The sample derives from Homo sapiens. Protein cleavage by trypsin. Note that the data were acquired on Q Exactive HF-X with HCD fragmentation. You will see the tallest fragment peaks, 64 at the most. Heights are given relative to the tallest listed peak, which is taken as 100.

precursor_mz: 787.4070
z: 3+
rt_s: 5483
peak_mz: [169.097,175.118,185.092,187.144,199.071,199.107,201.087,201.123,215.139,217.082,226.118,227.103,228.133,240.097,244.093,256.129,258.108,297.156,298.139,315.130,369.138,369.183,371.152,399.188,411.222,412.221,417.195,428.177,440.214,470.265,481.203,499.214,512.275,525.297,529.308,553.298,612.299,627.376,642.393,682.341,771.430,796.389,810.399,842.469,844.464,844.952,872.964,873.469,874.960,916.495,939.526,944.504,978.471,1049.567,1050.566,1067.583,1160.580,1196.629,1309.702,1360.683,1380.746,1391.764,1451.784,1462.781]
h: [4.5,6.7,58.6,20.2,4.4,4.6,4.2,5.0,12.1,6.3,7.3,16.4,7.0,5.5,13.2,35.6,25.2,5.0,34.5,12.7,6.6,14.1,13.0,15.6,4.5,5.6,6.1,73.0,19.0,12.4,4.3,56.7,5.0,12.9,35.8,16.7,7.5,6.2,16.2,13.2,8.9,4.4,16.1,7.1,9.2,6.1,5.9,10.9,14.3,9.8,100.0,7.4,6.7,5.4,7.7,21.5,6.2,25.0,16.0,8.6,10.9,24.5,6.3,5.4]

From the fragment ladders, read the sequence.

The uncharged mass of the precursor at m/z 787.4070 (3+) is 2359.199 Da.

From a start of water plus a proton (19.018), the y ions read from the C-terminal end:
y1 175.118: +156.100 = R
y 529.308: +354.190 = a gap, not read here
y 642.393: +113.085 = L/I
y 771.430: +129.037 = E
y 842.469: +71.039 = A
y 939.526: +97.057 = P
y 1067.583: +128.057 = Q
y 1196.629: +129.046 = E
y 1309.702: +113.073 = L/I
y 1380.746: +71.044 = A
y 1451.784: +71.038 = A
The gap from the last y ion to the whole peptide (MH+) is 908.42, which corresponds to a gap, not read here

Take a proton (1.007) as the start and read the b series from the N-terminus:
b2 185.092: +184.085 = a gap that could be P + S
b3 256.129: +71.037 = A
b4 371.152: +115.023 = D
b5 428.177: +57.025 = G
b6 499.214: +71.037 = A
b7 612.299: +113.085 = L/I

Across the two ladders, b 612.299 to the complement of y 1451.784: 297.13 = a gap, not read here

These steps get as far as (184.085 Da)ADGAL(297.13 Da)AALEQPAEL(354.190 Da)R, leaving the gaps open. Read L as L or I.

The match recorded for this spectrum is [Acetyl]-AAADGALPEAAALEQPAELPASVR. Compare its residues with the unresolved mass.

184.085: [Acetyl]-AA, 184.085 by calculation
297.13: PEA, 297.132 by calculation
354.190: PASV, 354.190 by calculation
Peptide mass: 2359.202 Da (calculated).

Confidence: 99%
Ion assignments: {"y1+": 175.12, "y5+": 529.31, "y6+": 642.39, "y7+": 771.43, "y8+": 842.47, "y9+": 939.53, "y9++": 470.27, "y10+": 1067.58, "y11+": 1196.63, "y12+": 1309.70, "y13+": 1380.75, "y14+": 1451.78, "y17++": 874.96, "b2+": 185.09, "b3+": 256.13, "b4+": 371.15, "b5+": 428.18, "b6+": 499.21, "b7+": 612.30, "y10-H2O+": 1049.57, "y10-NH3+": 1050.57, "b6-H2O+": 481.20, "a3+": 228.13, "internal PA": 169.10, "internal PE-CO": 199.11, "internal EA": 201.09, "internal QP": 226.12, "internal PE": 227.10, "internal EQ-H2O": 240.10, "internal ADG": 244.09, "internal EQ": 258.11, "internal QPA": 297.16, "internal PEA": 298.14, "internal AADG": 315.13, "internal ALPE": 411.22, "internal PEAAA": 440.21, "internal PEAAAL": 553.30}